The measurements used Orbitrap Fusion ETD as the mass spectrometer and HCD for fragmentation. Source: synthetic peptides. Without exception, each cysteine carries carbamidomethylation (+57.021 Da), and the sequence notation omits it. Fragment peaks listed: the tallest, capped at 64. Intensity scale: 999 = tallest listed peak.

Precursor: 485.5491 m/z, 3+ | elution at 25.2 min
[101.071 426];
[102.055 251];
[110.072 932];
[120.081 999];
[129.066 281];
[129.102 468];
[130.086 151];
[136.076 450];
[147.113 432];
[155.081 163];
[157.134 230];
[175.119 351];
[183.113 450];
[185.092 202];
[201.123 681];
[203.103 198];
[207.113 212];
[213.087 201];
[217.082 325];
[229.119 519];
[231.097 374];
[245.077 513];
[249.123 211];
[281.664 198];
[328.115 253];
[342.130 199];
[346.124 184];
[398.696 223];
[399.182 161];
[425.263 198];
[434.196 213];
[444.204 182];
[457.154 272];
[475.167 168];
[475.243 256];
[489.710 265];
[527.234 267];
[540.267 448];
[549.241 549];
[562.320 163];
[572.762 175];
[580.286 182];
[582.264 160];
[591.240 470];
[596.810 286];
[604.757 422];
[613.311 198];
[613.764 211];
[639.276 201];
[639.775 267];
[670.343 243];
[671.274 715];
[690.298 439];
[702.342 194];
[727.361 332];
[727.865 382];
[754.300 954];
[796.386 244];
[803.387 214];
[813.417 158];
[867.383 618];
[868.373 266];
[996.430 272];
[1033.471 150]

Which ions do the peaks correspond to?
147.113 (y1); 444.204 (y3); 591.240 (y4); 754.300 (y5); 867.383 (y6); 434.196 (y6 2+); 996.430 (y7); 549.241 (y8 2+); 613.764 (y9 2+); 671.274 (y10 2+); 229.119 (b2); 129.102 (y1-H2O); 130.086 (y1-NH3); 527.234 (y4-CH4SO); 690.298 (y5-CH4SO); 803.387 (y6-CH4SO); 489.710 (y7-H2O 2+); 1033.471 (y8-CH4SO); 604.757 (y9-H2O 2+); 639.276 (y10-CH4SO 2+); 201.123 (a2); 328.115 (internal DET-H2O); 346.124 (internal DET); 475.167 (internal DETE); 102.055 (imm E); 110.072 (imm H); 136.076 (imm Y); 639.775 (y10-CH4SO 2+ iso1); 868.373 (y6 iso1)

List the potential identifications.
LDETELYM[+15.9949]CHK
How sure: secure